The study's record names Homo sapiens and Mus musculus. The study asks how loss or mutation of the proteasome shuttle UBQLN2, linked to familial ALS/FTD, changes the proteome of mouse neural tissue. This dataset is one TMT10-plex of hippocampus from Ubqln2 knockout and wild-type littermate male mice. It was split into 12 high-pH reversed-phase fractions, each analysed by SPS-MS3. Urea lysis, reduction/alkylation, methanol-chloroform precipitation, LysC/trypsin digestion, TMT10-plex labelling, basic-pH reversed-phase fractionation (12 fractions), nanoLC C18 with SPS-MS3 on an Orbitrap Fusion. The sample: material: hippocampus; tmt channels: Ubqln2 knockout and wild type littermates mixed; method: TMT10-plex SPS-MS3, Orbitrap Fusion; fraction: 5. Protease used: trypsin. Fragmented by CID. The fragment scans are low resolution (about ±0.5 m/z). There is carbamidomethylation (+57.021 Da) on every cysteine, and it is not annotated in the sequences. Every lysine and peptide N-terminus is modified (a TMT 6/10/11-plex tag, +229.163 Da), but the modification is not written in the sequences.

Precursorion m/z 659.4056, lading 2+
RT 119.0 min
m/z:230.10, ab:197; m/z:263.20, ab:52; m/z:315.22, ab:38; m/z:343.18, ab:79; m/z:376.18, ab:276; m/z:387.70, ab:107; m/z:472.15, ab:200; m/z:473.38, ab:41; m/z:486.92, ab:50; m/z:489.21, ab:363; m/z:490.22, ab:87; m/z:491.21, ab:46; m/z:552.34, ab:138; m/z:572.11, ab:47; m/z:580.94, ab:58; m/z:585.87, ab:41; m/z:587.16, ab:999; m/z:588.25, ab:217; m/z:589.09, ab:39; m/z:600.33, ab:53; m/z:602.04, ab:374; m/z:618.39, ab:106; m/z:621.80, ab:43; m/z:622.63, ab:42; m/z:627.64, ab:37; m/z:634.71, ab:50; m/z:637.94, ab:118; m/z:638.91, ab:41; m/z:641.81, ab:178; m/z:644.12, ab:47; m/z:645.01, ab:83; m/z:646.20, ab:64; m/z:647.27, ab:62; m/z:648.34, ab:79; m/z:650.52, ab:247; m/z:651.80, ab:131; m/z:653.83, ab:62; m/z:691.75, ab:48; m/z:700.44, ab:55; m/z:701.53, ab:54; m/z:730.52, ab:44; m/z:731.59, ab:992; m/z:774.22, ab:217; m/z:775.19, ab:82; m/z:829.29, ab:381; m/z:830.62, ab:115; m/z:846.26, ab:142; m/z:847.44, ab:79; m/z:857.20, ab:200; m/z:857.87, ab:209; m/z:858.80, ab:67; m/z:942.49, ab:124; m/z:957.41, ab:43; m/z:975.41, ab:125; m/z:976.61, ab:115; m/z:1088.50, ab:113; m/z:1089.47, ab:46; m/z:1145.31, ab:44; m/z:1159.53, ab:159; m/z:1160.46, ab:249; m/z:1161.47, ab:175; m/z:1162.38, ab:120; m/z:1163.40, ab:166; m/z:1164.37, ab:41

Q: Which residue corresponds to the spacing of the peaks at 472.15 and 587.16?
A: The gap comes to 115.01. The residue that fits is aspartate (D), residue mass 115.03.

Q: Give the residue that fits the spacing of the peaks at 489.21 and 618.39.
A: A difference of 129.18 is observed; it matches glutamate (E), residue mass 129.04.

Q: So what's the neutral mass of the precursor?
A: The value is 1316.797 Da, the product of (m/z − 1.00728) and 2.

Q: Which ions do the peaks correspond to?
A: 376.18 [y1 +K]; 489.21 [y2 +L]; 618.39 [y3 +E]; 731.59 [y4 +L]; 846.26 [y5 +D]; 975.41 [y6 +E]; 343.18 [b1 +L]; 472.15 [b2 +E]; 587.16 [b3 +D]; 829.29 [b5 +LE]; 942.49 [b6 +L]; 600.33 [y3-18]; 957.41 [y6-18]; 315.22 [a1]; 650.52 [p-18^2]; 490.22 [y2+i]; 588.25 [b3+i]; 847.44 [y5+i]

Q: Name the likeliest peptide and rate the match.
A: LEDLELK [90%]; or IEDLELK [10%]

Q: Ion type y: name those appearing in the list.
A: y1, y2, y3, y4, y5 and y6.

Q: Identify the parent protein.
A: Serine/threonine-protein phosphatase 2A 56 kDa regulatory subunit epsilon isoform (PPP2R5E, Q16537, Homo sapiens), residues 450 to 456; the same sequence is also encoded elsewhere (other genes: 3).

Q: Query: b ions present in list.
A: b1, b2, b3, b5 and b6.

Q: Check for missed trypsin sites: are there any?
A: Zero missed sites.